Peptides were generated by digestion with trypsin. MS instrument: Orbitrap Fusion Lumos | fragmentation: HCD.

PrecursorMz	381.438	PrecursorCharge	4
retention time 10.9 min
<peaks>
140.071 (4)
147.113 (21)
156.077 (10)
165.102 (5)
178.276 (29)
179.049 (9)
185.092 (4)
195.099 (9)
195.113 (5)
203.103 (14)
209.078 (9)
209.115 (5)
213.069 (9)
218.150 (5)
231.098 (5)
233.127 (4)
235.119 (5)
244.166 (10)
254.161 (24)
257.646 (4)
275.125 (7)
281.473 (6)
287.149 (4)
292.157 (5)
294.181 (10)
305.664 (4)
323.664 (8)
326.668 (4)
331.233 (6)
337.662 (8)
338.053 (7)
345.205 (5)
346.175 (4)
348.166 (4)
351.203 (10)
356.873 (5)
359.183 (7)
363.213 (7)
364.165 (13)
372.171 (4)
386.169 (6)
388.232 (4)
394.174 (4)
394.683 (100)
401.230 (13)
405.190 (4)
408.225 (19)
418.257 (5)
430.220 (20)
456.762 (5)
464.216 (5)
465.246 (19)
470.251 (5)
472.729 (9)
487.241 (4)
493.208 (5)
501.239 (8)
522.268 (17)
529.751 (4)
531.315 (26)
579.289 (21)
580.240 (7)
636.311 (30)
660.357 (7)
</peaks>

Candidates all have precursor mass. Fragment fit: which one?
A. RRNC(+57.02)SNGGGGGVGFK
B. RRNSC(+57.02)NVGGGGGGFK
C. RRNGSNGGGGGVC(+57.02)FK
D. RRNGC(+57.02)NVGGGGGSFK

It's B: RRNSC(+57.02)NVGGGGGGFK. The b and y ion matches total 5 for A, 15 for B, 2 for C and 2 for D.

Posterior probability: 99%
Marked peaks: 147.113 -> y1, 233.127 -> y5^2+, 257.646 -> b4^2+, 294.181 -> y2, 337.662 -> b5^2+, 351.203 -> y3, 386.169 -> b6-17^2+, 394.683 -> b6^2+, 408.225 -> y4, 464.216 -> b8-17^2+, 465.246 -> y5, 472.729 -> b8^2+, 501.239 -> b9^2+, 522.268 -> y6, 529.751 -> b10^2+, 579.289 -> y7, 636.311 -> y8
Probably co-isolated: RPFC(+57.02)SEGC(+57.02)K, 3+, precursor 380.84. Ions: 254.161 -> b2, 364.165 -> y3, 401.230 -> b3, 493.208 -> y4, 580.240 -> y5